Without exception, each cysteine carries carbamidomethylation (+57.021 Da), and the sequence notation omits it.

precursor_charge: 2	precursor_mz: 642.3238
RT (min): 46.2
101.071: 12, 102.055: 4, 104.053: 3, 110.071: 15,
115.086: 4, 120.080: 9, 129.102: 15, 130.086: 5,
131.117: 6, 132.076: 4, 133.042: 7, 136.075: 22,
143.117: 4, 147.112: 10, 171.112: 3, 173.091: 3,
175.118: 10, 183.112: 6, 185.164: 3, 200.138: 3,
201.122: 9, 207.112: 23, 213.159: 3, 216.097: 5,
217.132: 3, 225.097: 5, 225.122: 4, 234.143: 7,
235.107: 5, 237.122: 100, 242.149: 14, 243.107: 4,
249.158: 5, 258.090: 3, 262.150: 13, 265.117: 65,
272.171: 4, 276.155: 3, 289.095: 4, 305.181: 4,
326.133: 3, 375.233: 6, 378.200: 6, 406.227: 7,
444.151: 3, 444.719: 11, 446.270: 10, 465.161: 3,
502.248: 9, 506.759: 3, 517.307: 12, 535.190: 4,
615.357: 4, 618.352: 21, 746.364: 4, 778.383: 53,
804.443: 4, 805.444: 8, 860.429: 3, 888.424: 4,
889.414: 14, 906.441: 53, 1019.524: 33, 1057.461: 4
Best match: TYIQCTAAISR
Certainty: firm, 99%
Modified residues: only the fixed ones; Precursor error: -0.7 ppm; Intensity explained: 68%; Cleavages seen: 9 of 10; Residues whose order the peaks leave open: T1-Y2
Fragment annotation: y1 at 175.118, y2 at 262.150, y3 at 375.233, y4 at 446.270, y5 at 517.307, y6 at 618.352, y7 at 778.383, y8 at 906.441, y9 at 1019.524, b2 at 265.117, b3 at 378.200, y8-H2O at 888.424, y8-NH3 at 889.414, y8-H2O++ at 444.719, a2 at 237.122, TA internal at 173.091, IS-H2O internal at 183.112, IS internal at 201.122, IQ internal at 242.149, QC internal at 289.095, immonium Q at 101.071, immonium C(cam) at 133.042, immonium Y at 136.075

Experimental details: Source species: Sparus aurata. Digestion was done with trypsin. The measurements were made on Q Exactive.